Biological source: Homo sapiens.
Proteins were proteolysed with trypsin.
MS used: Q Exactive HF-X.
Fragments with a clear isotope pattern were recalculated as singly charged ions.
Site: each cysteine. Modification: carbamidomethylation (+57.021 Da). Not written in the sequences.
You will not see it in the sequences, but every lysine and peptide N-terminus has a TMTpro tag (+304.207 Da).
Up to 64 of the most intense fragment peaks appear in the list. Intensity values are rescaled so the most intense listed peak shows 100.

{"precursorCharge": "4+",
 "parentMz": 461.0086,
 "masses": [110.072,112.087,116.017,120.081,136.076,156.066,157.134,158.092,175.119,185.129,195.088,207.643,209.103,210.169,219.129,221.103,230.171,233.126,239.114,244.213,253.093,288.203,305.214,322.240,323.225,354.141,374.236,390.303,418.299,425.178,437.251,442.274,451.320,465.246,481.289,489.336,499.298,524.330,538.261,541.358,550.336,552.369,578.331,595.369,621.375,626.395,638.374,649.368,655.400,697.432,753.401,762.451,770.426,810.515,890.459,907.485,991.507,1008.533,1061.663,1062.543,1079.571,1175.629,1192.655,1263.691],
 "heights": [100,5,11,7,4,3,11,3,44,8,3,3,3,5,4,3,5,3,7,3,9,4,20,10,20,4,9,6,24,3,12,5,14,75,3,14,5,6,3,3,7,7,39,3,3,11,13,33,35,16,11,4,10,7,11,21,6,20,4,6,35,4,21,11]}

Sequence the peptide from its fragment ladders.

The precursor at m/z 461.0086, charge 4+, has a neutral mass of 1840.005 Da.

The y ions, taken from the C-terminus, build up from water plus a proton (19.018):
y1 175.119: +156.101 = R
y 541.358: +366.239 = residues not identified by this step
y 655.400: +114.042 = N
y 770.426: +115.026 = D
y 907.485: +137.059 = H
y 1008.533: +101.048 = T
y 1079.571: +71.038 = A
y 1192.655: +113.084 = L/I
y 1263.691: +71.036 = A
Between the last y ion and the whole peptide (MH+): 577.32 = a gap consistent with C(+57.02) + L/I, or S + W, after taking off the terminal +304.21

b series from the N-terminal end, starting value H+ (1.007):
b1 465.246: +464.239 = C(+57.02) with the terminal +304.21
b2 578.331: +113.085 = L/I
b3 649.368: +71.037 = A
b4 762.451: +113.083 = L/I

What the steps support is CLALATHDN[gap 366.239]R; they leave the rest open. Any L could be I.

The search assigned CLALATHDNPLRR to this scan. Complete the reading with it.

- PLR: calculated 366.238, observed 366.239
The whole peptide comes to 1840.006 Da, against 1840.005 measured.

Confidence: confident, 99%
Marked peaks: 110.072 [imm(H)] | 465.246 [b1] | 175.119 [y1] | 578.331 [b2] | 1079.571 [y9] | 655.400 [y5] | 649.368 [b3] | 1192.655 [y10] | 907.485 [y7] | 305.214 [intact tag] | 1008.533 [y8] | 638.374 [y5-NH3] | 437.251 [a1] | 753.401 [y6-NH3] | 890.459 [y7-NH3] | 1263.691 [y11] | 157.134 [int LA-CO] | 770.426 [y6] | 253.093 [int HD] | 185.129 [int LA] | 550.336 [a2] | 239.114 [int TH] | 524.330 [y4-NH3] | 1062.543 [y9-NH3] | 991.507 [y8-NH3] | 112.087 [imm(R-NH3)] | 1175.629 [y10-NH3] | 354.141 [int THD] | 762.451 [b4] | 158.092 [y1-NH3] | 541.358 [y4] | 621.375 [a3] | 221.103 [int TH-H2O] | 425.178 [int ATHD] | 481.289 [int NPLR]